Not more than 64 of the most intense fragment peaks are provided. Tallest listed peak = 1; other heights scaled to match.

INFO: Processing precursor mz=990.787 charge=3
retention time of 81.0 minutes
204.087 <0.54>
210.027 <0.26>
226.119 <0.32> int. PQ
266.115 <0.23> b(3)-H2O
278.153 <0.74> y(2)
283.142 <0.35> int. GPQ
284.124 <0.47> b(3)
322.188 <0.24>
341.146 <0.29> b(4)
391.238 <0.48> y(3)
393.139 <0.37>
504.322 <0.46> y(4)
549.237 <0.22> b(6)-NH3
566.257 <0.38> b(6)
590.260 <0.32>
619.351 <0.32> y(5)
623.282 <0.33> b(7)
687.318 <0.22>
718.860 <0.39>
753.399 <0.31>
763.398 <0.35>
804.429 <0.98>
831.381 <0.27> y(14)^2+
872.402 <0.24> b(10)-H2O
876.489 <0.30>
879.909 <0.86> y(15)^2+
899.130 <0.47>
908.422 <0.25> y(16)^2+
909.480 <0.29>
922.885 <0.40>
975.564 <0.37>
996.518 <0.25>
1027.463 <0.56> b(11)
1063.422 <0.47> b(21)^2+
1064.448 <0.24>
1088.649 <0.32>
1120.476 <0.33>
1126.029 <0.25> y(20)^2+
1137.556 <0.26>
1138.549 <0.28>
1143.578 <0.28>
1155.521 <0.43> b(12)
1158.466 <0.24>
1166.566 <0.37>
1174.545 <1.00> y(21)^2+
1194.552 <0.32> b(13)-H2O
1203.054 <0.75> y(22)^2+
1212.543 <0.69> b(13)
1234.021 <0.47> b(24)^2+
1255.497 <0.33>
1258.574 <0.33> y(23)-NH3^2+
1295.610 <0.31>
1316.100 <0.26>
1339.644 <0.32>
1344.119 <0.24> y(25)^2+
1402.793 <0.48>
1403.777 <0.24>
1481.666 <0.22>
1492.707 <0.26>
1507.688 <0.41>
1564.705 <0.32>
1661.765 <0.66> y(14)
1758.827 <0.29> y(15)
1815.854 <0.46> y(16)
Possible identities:
1. GPEGPQGPP(ox)GHQGPP(ox)GP(ox)DEC(cam)EILDIIMK, 65%
2. GPEGPQGPP(ox)GHQGP(ox)P(ox)GPDEC(cam)EILDIIMK, 5%
Localization is not certain.

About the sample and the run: Source organism: Homo sapiens. Sample details: material: aortic valve leaflet; extract: 4 M guanidine hydrochloride extract (core matrisome), deglycosylated. The enzyme used for digestion was trypsin. These are HCD spectra acquired on Q Exactive HF.